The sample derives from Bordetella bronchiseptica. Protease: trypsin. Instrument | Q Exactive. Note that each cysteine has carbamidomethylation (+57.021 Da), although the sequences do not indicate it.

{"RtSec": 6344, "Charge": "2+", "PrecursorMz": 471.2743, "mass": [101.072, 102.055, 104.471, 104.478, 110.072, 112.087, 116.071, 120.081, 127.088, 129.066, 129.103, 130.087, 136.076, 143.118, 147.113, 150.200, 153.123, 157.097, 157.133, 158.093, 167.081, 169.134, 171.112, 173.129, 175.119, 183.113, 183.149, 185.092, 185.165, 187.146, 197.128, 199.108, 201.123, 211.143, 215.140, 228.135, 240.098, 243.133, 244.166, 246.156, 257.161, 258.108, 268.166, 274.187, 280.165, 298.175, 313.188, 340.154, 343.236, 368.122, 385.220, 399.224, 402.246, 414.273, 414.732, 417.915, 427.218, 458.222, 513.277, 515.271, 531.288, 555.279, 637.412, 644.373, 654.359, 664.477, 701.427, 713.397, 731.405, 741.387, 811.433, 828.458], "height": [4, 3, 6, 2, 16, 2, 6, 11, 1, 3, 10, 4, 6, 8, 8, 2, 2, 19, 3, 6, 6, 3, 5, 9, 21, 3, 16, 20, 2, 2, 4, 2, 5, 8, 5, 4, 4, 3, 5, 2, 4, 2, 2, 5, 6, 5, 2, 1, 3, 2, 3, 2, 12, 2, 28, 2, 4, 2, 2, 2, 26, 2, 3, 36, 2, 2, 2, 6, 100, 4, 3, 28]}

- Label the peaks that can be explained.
  101.072 [immonium Q]; 102.055 [immonium E]; 112.087 [immonium R-NH3]; 157.097 [int PS-CO]; 158.093 [y1-NH3]; 167.081 [int PS-H2O]; 173.129 [int SL-CO]; 175.119 [y1]; 183.113 [int SL-H2O]; 183.149 [a2]; 185.092 [int PS]; 201.123 [int SL]; 211.143 [b2]; 215.140 [int LE-CO]; 228.135 [int QV]; 240.098 [int EQ-H2O]; 243.133 [int LE]; 257.161 [y2-NH3]; 258.108 [int EQ]; 274.187 [y2]; 280.165 [b3-H2O]; 298.175 [b3]; 385.220 [y3-NH3]; 402.246 [y3]; 414.732 [y7²⁺]; 427.218 [int PSLE]; 458.222 [int SLEQ]; 513.277 [y4-H2O]; 531.288 [y4]; 555.279 [int PSLEQ]; 644.373 [y5]; 713.397 [y6-H2O]; 731.405 [y6]; 811.433 [y7-NH3]; 828.458 [y7]

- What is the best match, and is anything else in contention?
  LPSLEQVR
Assignment confidence: firm

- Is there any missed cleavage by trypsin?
  The peptide contains none.

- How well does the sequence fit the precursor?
  That is an error of -0.1 ppm, since the calculated m/z is 471.2744.